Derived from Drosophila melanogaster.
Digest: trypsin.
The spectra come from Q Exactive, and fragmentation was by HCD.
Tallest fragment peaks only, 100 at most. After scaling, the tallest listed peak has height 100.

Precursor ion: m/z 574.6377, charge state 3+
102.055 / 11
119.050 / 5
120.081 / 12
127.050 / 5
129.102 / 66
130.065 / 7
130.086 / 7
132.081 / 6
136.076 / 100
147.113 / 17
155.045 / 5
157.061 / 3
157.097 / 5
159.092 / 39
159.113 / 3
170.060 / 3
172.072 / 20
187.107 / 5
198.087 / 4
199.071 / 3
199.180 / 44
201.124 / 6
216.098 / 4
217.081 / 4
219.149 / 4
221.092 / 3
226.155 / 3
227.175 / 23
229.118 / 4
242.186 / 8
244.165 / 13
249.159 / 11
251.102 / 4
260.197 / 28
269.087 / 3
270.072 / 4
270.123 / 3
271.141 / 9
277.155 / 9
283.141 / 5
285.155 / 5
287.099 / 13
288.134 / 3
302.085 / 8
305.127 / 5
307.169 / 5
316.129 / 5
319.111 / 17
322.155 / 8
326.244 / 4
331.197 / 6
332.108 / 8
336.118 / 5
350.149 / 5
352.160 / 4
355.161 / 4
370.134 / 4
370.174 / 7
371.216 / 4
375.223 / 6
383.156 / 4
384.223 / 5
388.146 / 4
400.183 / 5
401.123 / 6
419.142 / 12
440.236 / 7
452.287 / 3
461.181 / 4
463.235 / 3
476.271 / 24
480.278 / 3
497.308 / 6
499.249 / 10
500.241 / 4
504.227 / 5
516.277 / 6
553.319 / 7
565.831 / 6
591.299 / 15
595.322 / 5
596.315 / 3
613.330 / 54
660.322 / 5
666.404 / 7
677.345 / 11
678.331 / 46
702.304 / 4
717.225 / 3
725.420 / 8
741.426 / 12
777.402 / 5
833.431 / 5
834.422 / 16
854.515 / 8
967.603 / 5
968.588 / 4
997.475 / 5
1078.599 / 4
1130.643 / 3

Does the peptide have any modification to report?
Yes. Modification(s): deamidation on N12.

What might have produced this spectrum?
1) LIVGNLDYGVSN[Deamidated]TDIK, very strong

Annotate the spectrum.
136.076  imm Y
129.102  y1-H2O
678.331  y6
199.180  a2
260.197  y2
476.271  y4
227.175  b2
147.113  y1
834.422  y8
591.299  y5
419.142  int. SN[Deamidated]TD
499.249  y9^2+
271.141  int. VGN
725.420  b7
242.186  y2-H2O
332.108  int. N[Deamidated]TD
130.086  y1-NH3
375.223  y3
497.308  b5
777.402  y7
336.118  int. DYG
660.322  y6-H2O
997.475  y9
400.183  int. GNLD
285.155  int. GNL
384.223  int. IVGN
326.244  b3
480.278  b5-NH3

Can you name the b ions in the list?
b2, b3, b5 and b7.

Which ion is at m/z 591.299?
The ion y5 accounts for m/z 591.299: the last 5 residues (NTDIK), charge 1+.

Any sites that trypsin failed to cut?
No missed cleavages.

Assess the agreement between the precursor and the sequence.
m/z (calc) = 574.6367; error = +1.7 ppm.